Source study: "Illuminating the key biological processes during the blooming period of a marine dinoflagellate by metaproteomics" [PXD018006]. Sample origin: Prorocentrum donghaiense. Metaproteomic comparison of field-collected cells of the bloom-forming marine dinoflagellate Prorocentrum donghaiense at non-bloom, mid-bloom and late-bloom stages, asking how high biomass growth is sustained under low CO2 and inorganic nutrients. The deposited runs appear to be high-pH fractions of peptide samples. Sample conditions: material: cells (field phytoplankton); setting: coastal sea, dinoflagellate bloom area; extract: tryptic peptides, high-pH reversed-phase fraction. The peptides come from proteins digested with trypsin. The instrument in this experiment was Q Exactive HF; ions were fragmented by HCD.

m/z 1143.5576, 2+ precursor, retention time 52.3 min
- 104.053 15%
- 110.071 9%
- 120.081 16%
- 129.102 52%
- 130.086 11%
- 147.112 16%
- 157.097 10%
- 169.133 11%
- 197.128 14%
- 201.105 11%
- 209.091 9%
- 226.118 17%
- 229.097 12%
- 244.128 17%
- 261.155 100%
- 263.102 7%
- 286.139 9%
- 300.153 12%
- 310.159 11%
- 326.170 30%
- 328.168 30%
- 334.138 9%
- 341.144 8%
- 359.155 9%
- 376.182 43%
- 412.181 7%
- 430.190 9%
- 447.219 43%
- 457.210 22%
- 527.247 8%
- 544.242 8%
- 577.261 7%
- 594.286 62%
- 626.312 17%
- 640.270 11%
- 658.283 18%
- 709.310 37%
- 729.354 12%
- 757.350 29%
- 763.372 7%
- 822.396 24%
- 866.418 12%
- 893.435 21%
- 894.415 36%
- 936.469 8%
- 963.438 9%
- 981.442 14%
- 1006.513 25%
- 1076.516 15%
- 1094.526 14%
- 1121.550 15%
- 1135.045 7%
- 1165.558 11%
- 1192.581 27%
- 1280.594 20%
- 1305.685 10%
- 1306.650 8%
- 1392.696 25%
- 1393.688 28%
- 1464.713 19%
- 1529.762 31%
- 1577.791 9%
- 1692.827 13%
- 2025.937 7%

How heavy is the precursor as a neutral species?
2285.101 Da. Working: subtract the proton mass 1.00728 from the m/z, then multiply by 2.

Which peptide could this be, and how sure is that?
MPVESNVHSIADLALDFADNK (0.99)

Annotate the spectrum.
261.155 = y2+; 594.286 = y5+; 129.102 = y1-H2O+; 447.219 = y4+; 376.182 = y3+; 709.310 = y6+; 894.415 = b8+; 1529.762 = y14+; 326.170 = internal PVE; 328.168 = b3+; 757.350 = b7+; 1393.688 = b13+; 1192.581 = y11+; 1392.696 = y13+; 1006.513 = y9+; 822.396 = y7+; 457.210 = b4+; 893.435 = y8+; 1280.594 = b12+; 1464.713 = b14+; 658.283 = b6+; 244.128 = y2-NH3+; 626.312 = internal PVESNV; 120.081 = imm. F; 147.112 = y1+; 104.053 = imm. M; 1076.516 = b10-H2O+; 1121.550 = y10+; 1094.526 = b10+; 197.128 = internal PV; 981.442 = b9+; 1692.827 = b16+; 729.354 = a7+; 229.097 = b2+; 300.153 = internal IAD; 866.418 = a8+; 640.270 = b6-H2O+; 201.105 = a2+; 1165.558 = b11+; 130.086 = y1-NH3+; 169.133 = internal PV-CO; 310.159 = b3-H2O+; 963.438 = b9-H2O+; 1577.791 = b15+; 359.155 = y3-NH3+; 110.071 = imm. H; 334.138 = internal DFA; 430.190 = y4-NH3+; 544.242 = b5+; 527.247 = internal PVESN; 1135.045 = parent-NH3++; 263.102 = internal DF; 2025.937 = b19+; 577.261 = y5-NH3+

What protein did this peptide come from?
Proteasome alpha-type subunits domain-containing protein (PCOR1329_LOCUS19289, A0ABN9RCJ1, Prorocentrum cordatum), residues 186 to 206.

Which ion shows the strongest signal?
Peak at m/z 261.155, assigned y2+: the last 2 residues (NK), charge 1+.

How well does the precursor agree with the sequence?
By calculation the m/z is 1143.5572, which means an error of +0.4 ppm.

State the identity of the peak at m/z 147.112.
What appears at m/z 147.112 is y1+, namely the last residue (K), charge 1+.